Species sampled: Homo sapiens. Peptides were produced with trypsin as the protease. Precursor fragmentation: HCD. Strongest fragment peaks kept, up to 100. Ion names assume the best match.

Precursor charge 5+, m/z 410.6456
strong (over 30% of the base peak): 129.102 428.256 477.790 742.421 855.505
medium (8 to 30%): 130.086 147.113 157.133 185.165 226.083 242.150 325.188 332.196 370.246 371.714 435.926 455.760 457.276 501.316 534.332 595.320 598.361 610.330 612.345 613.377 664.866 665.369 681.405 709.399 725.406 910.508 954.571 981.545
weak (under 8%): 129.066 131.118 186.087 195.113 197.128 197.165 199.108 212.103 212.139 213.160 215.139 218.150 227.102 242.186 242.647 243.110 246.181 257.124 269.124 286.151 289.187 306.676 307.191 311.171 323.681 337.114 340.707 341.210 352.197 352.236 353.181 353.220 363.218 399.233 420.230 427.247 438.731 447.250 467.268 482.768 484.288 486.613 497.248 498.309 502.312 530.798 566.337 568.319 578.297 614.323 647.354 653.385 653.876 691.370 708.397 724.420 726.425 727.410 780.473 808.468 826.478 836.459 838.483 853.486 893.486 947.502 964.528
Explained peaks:
y1+ +K	147.11
y2+ +V	246.18
y4+ +PN	457.28
y5+ +R	613.38
y5++	307.19
y6+ +E	742.42
y6++	371.71
y7+ +I	855.51
y7++	428.26
y8+ +V	954.57
y8++	477.79
y9++ +I	534.33
y11++ +GA	598.36
b2+ +KL	242.19
b3+ +Q	370.25
b4+ +N	484.29
b4++	242.65
b5+ +Q	612.35
b5++	306.68
b6++ +L	363.22
b7+ +Q	853.49
b7++	427.25
b8+ +G	910.51
b8++	455.76
b9+ +A	981.55
y1-H2O+	129.10
y1-NH3+	130.09
y7-NH3+	838.48
y12-H2O++	653.39
y12-NH3++	653.88
b3-H2O+	352.24
b3-NH3+	353.22
b5-NH3+	595.32
b6-NH3+	708.40
b7-NH3+	836.46
b8-NH3+	893.49
b8-NH3++	447.25
b9-NH3+	964.53
b9-NH3++	482.77
int(GA)	129.07
int(IV-CO)	185.17
int(QG)	186.09
int(PN)	212.10
int(IV)	213.16
int(LQ)	242.15
int(QN)	243.11
int(QGA)	257.12
int(ER)	286.15
int(PNV)	311.17
int(IER)	399.23
int(ERPN)	497.25
b6-NH3+ isotope	709.40
First choice: KLQNQLQGAIVIERPNVK isolated at M+1
ID confidence: good
PTMs: none; Calculated mass: 2047.1902 Da; Explained intensity: 71%; Source protein: Vacuolar protein sorting-associated protein 4B (VPS4B, O75351); Location: 115-132; Organism: Homo sapiens; Neutral mass: 2048.192 Da (M+1 peak); Order taken from the database: K1-L2, P15-N16